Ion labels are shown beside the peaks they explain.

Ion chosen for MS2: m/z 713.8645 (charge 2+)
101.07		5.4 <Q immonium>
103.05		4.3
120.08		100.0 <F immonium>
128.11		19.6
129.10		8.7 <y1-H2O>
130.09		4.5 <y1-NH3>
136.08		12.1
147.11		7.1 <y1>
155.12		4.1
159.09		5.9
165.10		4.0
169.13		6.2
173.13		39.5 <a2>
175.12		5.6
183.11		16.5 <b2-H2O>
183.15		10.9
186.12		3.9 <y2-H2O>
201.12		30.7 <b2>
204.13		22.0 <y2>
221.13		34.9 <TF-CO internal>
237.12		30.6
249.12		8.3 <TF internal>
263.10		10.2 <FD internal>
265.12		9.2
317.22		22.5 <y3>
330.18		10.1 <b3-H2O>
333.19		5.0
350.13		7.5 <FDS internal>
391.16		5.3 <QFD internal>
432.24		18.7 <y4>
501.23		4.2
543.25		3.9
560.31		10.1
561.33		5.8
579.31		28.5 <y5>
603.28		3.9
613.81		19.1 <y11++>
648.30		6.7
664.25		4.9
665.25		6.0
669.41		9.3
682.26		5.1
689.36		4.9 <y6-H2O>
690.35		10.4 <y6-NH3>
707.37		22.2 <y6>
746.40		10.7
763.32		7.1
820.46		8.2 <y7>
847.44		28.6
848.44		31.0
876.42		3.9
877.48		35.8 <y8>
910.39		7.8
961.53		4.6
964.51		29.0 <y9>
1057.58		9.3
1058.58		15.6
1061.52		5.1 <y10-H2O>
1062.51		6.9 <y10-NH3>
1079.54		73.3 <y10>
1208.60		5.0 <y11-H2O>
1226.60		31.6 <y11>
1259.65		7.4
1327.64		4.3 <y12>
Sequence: VTFDSGLQFDLGK (99%)
Chemical formula: C65H99N15O21
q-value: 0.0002
From protein: Immunogenic 23 kDa lipoprotein PG3 (PBR_1942, D8DWB4)
Taxon: Segatella baroniae
Neutral mass: 1425.714 Da
Residues whose order the peaks leave open: none
Likely also present: TYTDSNPVSNPITWNLSAR (3+), giving y1 175.12, b2 265.12, y3 333.19, y5 560.31, b6 682.26, y6 746.40, y7 847.44, y9 1057.58

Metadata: The sample material stems from Segatella baroniae B14. Experimental condition: strain: B14; material: cells; medium: M2-B. Peptides were generated by digestion with trypsin. These are HCD spectra acquired on Q Exactive HF.